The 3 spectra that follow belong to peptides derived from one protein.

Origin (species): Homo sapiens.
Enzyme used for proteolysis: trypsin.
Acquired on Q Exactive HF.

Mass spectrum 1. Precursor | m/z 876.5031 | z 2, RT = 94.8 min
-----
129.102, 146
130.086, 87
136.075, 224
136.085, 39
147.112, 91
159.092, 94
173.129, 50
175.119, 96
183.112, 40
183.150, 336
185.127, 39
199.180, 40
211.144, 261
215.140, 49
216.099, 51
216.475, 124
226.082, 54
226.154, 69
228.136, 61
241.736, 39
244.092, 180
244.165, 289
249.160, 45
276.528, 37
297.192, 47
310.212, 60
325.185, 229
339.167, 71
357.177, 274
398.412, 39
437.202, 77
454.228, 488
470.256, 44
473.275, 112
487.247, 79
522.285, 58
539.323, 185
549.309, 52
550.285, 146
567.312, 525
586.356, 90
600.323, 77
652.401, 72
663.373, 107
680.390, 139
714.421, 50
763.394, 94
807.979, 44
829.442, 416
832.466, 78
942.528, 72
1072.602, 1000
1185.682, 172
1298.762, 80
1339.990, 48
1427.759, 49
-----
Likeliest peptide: PLNELIPLVYIQDPK (firm, 99%)
Marked peaks: 147.112: y1, 244.165: y2, 487.247: y4, 600.323: y5, 763.394: y6, 1072.602: y9, 1185.682: y10, 1298.762: y11, 714.421: y12(2+), 211.144: b2, 325.185: b3, 454.228: b4, 567.312: b5, 680.390: b6, 129.102: y1-H2O, 130.086: y1-NH3, 226.154: y2-H2O, 437.202: b4-NH3, 549.309: b5-H2O, 550.285: b5-NH3, 663.373: b6-NH3, 183.150: a2, 297.192: a3, 652.401: a6, 216.099: int. NE-CO, 226.082: int. NE-H2O, 244.092: int. NE, 310.212: int. PLV, 339.167: int. LNE-H2O, 357.177: int. LNE, 470.256: int. LNEL, 473.275: int. PLVY, 586.356: int. PLVYI, 136.075: Y immonium

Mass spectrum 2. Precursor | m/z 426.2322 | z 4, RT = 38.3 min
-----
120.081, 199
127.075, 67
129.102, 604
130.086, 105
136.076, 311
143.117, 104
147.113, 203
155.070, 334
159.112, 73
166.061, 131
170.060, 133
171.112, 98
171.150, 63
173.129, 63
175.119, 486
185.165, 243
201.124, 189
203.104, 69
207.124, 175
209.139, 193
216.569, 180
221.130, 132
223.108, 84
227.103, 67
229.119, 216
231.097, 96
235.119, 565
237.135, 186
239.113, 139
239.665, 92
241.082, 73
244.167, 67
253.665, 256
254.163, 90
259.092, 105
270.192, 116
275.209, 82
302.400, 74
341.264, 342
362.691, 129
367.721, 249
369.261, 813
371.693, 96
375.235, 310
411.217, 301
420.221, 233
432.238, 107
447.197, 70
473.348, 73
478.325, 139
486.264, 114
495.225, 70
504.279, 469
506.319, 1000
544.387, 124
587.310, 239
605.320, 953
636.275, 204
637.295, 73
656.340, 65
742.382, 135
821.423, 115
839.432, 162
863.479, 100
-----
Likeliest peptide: RLVHVEEPHTETVR (firm, 99%)
Marked peaks: 175.119: y1, 375.235: y3, 504.279: y4, 605.320: y5, 742.382: y6, 371.693: y6(2+), 839.432: y7, 420.221: y7(2+), 270.192: b2, 369.261: b3, 506.319: b4, 253.665: b4(2+), 367.721: b6(2+), 863.479: b7, 432.238: b7(2+), 486.264: y4-H2O, 587.310: y5-H2O, 362.691: y6-H2O(2+), 821.423: y7-H2O, 411.217: y7-H2O(2+), 341.264: a3, 478.325: a4, 173.129: int. TV-CO, 201.124: int. TV, 203.104: int. TE-CO, 207.124: int. PH-CO, 209.139: int. VH-CO, 227.103: int. EP, 229.119: int. VE, 231.097: int. TE, 235.119: int. PH, 237.135: int. VH, 239.113: int. HT, 241.082: int. EE-H2O, 259.092: int. EE

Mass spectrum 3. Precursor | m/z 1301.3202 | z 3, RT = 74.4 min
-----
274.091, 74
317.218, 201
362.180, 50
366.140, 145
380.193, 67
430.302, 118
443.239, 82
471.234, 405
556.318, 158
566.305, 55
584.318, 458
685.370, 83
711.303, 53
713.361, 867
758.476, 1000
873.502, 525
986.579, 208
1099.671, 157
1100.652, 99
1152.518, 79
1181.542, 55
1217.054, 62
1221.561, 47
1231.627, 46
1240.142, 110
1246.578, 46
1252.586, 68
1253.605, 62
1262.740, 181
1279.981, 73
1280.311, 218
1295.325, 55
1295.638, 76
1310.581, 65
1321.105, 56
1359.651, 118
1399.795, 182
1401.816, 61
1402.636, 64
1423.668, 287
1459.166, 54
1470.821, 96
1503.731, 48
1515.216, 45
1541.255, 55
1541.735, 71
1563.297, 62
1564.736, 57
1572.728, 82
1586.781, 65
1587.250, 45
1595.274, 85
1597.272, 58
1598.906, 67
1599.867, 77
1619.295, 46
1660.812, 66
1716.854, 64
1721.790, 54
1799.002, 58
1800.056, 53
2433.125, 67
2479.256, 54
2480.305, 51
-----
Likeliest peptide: SFVHLEPM(+15.99)SHELPC(+57.02)GHTQTVQAHYILN(+0.98)GGTLLGLK (good, 85%) / SFVHLEPMSH(+15.99)ELPC(+57.02)GHTQTVQAHYILN(+0.98)GGTLLGLK (speculative, 5%)
Too few site-determining ions to place the modification firmly.
Marked peaks (first sequence): 317.218: y3, 430.302: y4, 758.476: y8, 873.502: y9, 986.579: y10, 1099.671: y11, 1262.740: y12, 1399.795: y13, 1470.821: y14, 1598.906: y15, 1799.002: y17, 2479.256: y23, 1240.142: y23(2+), 471.234: b4, 584.318: b5, 713.361: b6, 1181.542: b10, 1310.581: b11, 1423.668: b12, 1152.518: b20(2+), 1515.216: b26(2+), 1572.728: b27(2+), 1231.627: y23-NH3(2+), 1586.781: y29-NH3(2+), 566.305: b5-H2O, 1246.578: b11-CH4SO, 443.239: a4, 685.370: a6, 1279.981: precursor-CH4SO(3+), 1295.325: precursor-H2O(3+), 1295.638: precursor-NH3(3+), 362.180: int. HLE-H2O, 380.193: int. HLE, 1280.311: precursor-CH4SO(3+) iso1

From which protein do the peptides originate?
Alpha-2-macroglobulin (A2M, P01023).

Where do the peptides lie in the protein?
PLNELIPLVYIQDPK (157-171), SFVHLEPMSHELPCGHTQTVQAHYILNGGTLLGLK (457-491), RLVHVEEPHTETVR (719-732).

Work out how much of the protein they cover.
A total of 64 of 1474 residues (4%).